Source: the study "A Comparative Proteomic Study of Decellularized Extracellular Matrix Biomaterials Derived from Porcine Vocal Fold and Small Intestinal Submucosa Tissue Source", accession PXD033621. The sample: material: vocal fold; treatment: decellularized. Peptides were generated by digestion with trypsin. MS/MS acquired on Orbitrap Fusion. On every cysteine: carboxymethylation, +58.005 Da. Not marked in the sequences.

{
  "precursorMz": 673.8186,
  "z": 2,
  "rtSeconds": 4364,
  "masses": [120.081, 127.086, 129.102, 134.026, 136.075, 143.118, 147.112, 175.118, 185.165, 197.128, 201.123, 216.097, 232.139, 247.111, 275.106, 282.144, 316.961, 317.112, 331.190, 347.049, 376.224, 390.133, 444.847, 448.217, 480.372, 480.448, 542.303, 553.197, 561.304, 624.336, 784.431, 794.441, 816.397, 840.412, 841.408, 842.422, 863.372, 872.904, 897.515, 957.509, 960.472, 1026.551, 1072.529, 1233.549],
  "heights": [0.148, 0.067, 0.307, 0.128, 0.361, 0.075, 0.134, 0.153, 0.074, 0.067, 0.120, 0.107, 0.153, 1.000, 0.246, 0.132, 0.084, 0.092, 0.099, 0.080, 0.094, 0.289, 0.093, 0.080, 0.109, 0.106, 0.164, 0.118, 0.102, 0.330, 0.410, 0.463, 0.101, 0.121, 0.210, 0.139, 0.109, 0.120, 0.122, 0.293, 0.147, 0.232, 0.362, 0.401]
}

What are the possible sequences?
{"ICDYGLTFTQK": "high, 99%"}

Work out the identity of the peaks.
a2 = 247.111, y7 = 794.441, y10 = 1233.549, y9 = 1072.529, immonium Y = 136.075, y5 = 624.336, y1-H2O = 129.102, y8 = 957.509, b3 = 390.133, b2 = 275.106, immonium F = 120.081, y1 = 147.112, b4 = 553.197, y3 = 376.224

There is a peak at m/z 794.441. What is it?
The ion observed at m/z 794.441 is y7. It represents the last 7 residues (GLTFTQK), charge 1+.

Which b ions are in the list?
b2, b3 and b4.

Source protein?
Non-selective voltage-gated ion channel VDAC3 (A0A481D4E6), residues 64 to 74 (other genes whose proteins hold it: 2).

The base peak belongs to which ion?
That's a2 at m/z 247.111, in other words the first 2 residues (IC), charge 1+, minus CO.